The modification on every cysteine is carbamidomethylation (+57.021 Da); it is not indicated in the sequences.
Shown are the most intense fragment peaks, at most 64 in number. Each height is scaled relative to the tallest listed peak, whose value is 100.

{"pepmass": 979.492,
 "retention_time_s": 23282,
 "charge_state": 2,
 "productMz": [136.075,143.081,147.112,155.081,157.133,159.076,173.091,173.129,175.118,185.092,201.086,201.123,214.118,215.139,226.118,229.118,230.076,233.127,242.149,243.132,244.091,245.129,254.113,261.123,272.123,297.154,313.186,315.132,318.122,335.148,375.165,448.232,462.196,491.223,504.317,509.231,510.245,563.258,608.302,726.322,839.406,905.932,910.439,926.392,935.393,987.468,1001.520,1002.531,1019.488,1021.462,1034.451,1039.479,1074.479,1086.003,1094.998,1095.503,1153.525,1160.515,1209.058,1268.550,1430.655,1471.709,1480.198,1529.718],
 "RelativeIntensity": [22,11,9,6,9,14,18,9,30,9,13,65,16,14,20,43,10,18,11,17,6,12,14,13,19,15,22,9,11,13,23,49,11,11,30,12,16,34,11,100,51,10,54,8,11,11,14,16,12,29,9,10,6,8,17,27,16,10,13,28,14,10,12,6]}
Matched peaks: y1 (175.118), b4 (462.196), b5 (563.258), b6 (726.322), b7 (839.406), b3-H2O (297.154), Y immonium (136.075)
Leading candidate: SNIM(+15.99)TYINNNFTLQLR (45%)

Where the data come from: Sample from Trichoplax sp. H2. Sample details: material: whole animals. The digestion used trypsin. Recorded with HCD fragmentation (instrument: Q Exactive).